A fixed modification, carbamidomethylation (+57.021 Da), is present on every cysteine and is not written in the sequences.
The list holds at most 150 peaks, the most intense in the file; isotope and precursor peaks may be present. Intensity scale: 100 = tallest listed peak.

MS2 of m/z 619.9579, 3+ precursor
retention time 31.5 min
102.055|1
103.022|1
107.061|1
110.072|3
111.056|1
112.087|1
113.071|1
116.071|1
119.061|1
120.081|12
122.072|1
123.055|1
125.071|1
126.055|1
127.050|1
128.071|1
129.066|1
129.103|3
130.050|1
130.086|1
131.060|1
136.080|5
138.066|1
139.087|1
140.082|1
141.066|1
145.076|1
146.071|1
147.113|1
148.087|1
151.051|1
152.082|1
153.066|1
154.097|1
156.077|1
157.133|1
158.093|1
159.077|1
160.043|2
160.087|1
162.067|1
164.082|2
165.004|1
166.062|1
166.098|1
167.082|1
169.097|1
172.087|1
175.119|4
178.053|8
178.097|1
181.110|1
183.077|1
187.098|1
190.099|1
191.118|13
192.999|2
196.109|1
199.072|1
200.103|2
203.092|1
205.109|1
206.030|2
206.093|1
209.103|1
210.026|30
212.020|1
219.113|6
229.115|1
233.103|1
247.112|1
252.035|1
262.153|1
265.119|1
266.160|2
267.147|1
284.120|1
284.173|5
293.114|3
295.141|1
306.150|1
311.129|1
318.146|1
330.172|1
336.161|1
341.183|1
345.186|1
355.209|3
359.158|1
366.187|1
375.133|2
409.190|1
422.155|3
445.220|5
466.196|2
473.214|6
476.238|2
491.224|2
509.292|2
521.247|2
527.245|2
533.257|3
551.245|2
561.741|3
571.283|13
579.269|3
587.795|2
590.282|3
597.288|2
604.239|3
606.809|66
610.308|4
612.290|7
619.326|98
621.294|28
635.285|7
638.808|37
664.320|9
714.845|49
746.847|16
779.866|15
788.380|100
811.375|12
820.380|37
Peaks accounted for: 175.119: y1 +R | 262.153: y2 +S | 409.190: y3 +M(ox) | 635.285: y5 +PE | 318.146: y5^2 | 638.808: y10^2 | 746.847: y12^2 +TD | 820.380: y13^2 +F | 219.113: b2 +AF | 366.187: b3 +F | 612.290: b10^2 | 158.093: y1-NH3 | 571.283: y5-CH4SO | 606.809: y10-CH4SO^2 | 714.845: y12-CH4SO^2 | 788.380: y13-CH4SO^2 | 811.375: y13-H2O^2 | 191.118: a2 | 102.055: E immonium | 112.087: R-NH3 immonium | 120.081: F immonium
Candidates:
#1 AFFTDKRENNPEM(ox)SR, probability 99%
Formula: C78H120N24O27S
Monoisotopic mass: 1856.8475 Da
Explained intensity: 55%
Cleavages seen: 7 of 14
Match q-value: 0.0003
Order taken from the database: A1-F2, T4-D5, K6-N10, P11-E12

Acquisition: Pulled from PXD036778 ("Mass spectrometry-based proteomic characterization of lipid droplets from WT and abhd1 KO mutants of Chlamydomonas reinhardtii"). Sample: Chlamydomonas reinhardtii. Sample details: material: isolated lipid droplets; treatment: nitrogen starvation; genotype: abhd1-1 knockout. Digestion: trypsin. The mass spectrometer was Q Exactive HF.